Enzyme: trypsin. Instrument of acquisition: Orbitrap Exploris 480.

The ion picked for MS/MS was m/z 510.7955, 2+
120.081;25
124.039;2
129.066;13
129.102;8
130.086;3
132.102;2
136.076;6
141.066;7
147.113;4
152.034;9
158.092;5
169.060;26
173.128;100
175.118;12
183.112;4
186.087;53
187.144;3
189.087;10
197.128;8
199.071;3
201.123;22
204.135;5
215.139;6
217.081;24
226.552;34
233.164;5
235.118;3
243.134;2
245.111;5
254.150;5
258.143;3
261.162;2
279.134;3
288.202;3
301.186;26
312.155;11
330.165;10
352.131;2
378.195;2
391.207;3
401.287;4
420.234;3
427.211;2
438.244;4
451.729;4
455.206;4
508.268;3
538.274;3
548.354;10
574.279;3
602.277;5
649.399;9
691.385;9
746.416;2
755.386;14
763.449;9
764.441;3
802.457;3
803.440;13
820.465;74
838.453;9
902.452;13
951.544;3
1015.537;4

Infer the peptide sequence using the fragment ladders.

The neutral mass calculated from the precursor m/z 510.7955 and charge 2+ is 1019.576 Da.

The y series goes from the C-terminus, and its starting value is water plus a proton (19.018):
y1 175.118: +156.100 = R
y2 288.202: +113.084 = L/I
y3 401.287: +113.085 = L/I
y4 548.354: +147.067 = F
y5 649.399: +101.045 = T
y6 763.449: +114.050 = N
y7 820.465: +57.016 = G
From: last y ion; to: whole peptide (MH+); difference: 200.12 = a mass that would fit L/I + S, or T + V

b fragments, read from the N-terminus, starting with one proton (1.007):
b2 201.123: +200.116 = a mass that would fit L/I + S, or T + V
b3 258.143: +57.020 = G

Putting the steps together: <200.116>GNTFLLR. This is not a full sequence. Read L as L or I.

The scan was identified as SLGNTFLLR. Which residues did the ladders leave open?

The gap of 200.116 is SL, calculated 200.116.
Total: 1019.576 Da calculated, 1019.576 Da from the precursor.

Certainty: 0.99
Identified fragments: 120.081: imm F, 158.092: y1-NH3, 173.128: a2, 175.118: y1, 183.112: b2-H2O, 201.123: b2, 258.143: b3, 288.202: y2, 401.287: y3, 548.354: y4, 649.399: y5, 746.416: y6-NH3, 763.449: y6, 802.457: y7-H2O, 803.440: y7-NH3, 820.465: y7
Looks chimeric with: GQISELFGM[Oxidation]IHPGK (3+, m/z 510.60): 147.113: y1, 186.087: b2, 204.135: y2, 301.186: y3, 438.244: y4, 755.386: y7, 902.452: y8, 1015.537: y9